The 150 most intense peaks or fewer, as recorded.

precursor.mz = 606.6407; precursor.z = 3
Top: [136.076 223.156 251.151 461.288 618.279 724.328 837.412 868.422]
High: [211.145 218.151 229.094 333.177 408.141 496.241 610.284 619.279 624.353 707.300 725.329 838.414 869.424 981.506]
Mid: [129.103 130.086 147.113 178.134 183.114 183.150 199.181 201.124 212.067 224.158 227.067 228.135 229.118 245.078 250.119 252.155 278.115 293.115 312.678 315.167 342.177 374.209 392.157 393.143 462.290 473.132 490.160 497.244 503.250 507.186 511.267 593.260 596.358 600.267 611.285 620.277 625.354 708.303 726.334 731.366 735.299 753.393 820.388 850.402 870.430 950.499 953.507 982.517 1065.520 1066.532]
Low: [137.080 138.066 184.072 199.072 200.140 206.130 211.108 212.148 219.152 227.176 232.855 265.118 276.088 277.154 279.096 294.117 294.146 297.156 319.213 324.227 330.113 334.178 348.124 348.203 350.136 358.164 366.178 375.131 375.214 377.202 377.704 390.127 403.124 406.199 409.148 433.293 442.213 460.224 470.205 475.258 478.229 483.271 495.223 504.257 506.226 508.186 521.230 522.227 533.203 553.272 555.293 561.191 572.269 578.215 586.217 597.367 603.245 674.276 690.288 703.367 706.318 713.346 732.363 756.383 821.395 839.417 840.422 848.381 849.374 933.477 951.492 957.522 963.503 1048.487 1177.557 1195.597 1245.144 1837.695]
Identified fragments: 147.113 (y1 +K), 218.151 (y2 +A), 333.177 (y3 +D), 496.241 (y4 +Y), 610.284 (y5 +N), 724.328 (y6 +N), 837.412 (y7 +L), 950.499 (y8 +L), 1065.520 (y9 +D), 251.151 (b2 +HI), 348.203 (b3 +P), 461.288 (b4 +L), 624.353 (b5 +Y), 312.678 (b5^2), 753.393 (b6 +E), 377.202 (b6^2), 868.422 (b7 +D), 981.506 (b8 +L), 129.103 (y1-H2O), 130.086 (y1-NH3), 200.140 (y2-H2O), 201.124 (y2-NH3), 315.167 (y3-H2O), 478.229 (y4-H2O), 593.260 (y5-NH3), 706.318 (y6-H2O), 707.300 (y6-NH3), 820.388 (y7-NH3), 933.477 (y8-NH3), 1048.487 (y9-NH3), 963.503 (b8-H2O), 223.156 (a2), 433.293 (a4), 596.358 (a5), 840.422 (a7), 953.507 (a8), 183.150 (int(IP-CO)), 199.181 (int(LL-CO)), 211.145 (int(IP)), 227.067 (int(ED-H2O)), 227.176 (int(LL)), 228.135 (int(LN)), 229.094 (int(NN)), 229.118 (int(DL)), 245.078 (int(ED)), 250.119 (int(NY-CO)), 265.118 (int(YE-CO)), 277.154 (int(LY)), 278.115 (int(NY)), 279.096 (int(YD)), 293.115 (int(YE)), 324.227 (int(IPL)), 342.177 (int(LNN)), 350.136 (int(YDA)), 358.164 (int(EDL)), 374.209 (int(PLY)), 390.127 (int(YED-H2O)), 392.157 (int(NNY)), 393.143 (int(NYD)), 406.199 (int(LYE)), 408.141 (int(YED)), 503.250 (int(PLYE)), 507.186 (int(NNYD)), 618.279 (int(PLYED)), 731.366 (int(PLYEDL)), 136.076 (imm Y), 137.080 (imm Y M+1), 212.148 (int(IP) M+1), 219.152 (y2 M+1), 224.158 (a2 M+1), 252.155 (b2 M+1), 294.117 (int(YE) M+1), 334.178 (y3 M+1), 375.214 (int(PLY) M+1), 377.704 (b6^2 M+1), 409.148 (int(YED) M+1), 462.290 (b4 M+1), 497.244 (y4 M+1), 504.257 (int(PLYE) M+1), 508.186 (int(NNYD) M+1), 611.285 (y5 M+1), 619.279 (int(PLYED) M+1), 620.277 (int(PLYED) M+2), 625.354 (b5 M+1), 708.303 (y6-NH3 M+1), 725.329 (y6 M+1), 726.334 (y6 M+2), 732.363 (int(PLYEDL) M+1), 821.395 (y7-NH3 M+1), 838.414 (y7 M+1), 839.417 (y7 M+2), 869.424 (b7 M+1), 870.430 (b7 M+2), 982.517 (b8 M+1), 1066.532 (y9 M+1)
Match: HIPLYEDLLNNYDAK, very high
Modified residues: none
Monoisotopic mass: 1816.8996 Da
Bonds covered: 13 of 14
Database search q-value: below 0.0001
Species: Gibberella zeae
Residues whose order the peaks leave open: H1-I2

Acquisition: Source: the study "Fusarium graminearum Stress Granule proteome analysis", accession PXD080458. Species: Fusarium graminearum. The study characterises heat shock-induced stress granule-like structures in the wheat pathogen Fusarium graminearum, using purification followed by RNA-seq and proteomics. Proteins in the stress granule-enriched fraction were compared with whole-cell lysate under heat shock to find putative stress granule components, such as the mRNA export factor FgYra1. Recorded for this sample: extract: stress granule-enriched fraction. enzyme=trypsin. Spectrometer: Q Exactive.